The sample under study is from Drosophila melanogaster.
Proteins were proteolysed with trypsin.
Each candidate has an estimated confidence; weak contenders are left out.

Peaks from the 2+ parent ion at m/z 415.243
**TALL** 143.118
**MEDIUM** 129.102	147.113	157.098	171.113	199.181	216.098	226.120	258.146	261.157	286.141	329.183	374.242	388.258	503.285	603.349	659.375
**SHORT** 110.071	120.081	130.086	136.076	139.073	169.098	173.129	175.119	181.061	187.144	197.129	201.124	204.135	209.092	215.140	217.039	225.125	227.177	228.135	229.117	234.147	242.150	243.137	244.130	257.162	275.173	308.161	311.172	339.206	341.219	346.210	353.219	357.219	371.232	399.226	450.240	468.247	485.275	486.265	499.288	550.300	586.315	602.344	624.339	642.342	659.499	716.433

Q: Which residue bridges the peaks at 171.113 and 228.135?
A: Gap 57.022: glycine (G), residue mass 57.021.

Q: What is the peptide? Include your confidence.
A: AVGVELNK
Confidence: very high
Lower-ranked matches: none close

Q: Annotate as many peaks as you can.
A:
147.113  y1
261.157  y2
374.242  y3
503.285  y4
659.375  y6
171.113  b2
228.135  b3
129.102  y1-H2O
130.086  y1-NH3
244.130  y2-NH3
357.219  y3-NH3
485.275  y4-H2O
642.342  y6-NH3
143.118  a2
157.098  internal VG
201.124  internal VE-CO
215.140  internal EL-CO
225.125  internal EL-H2O
229.117  internal VE
243.137  internal EL
286.141  internal GVE
399.226  internal GVEL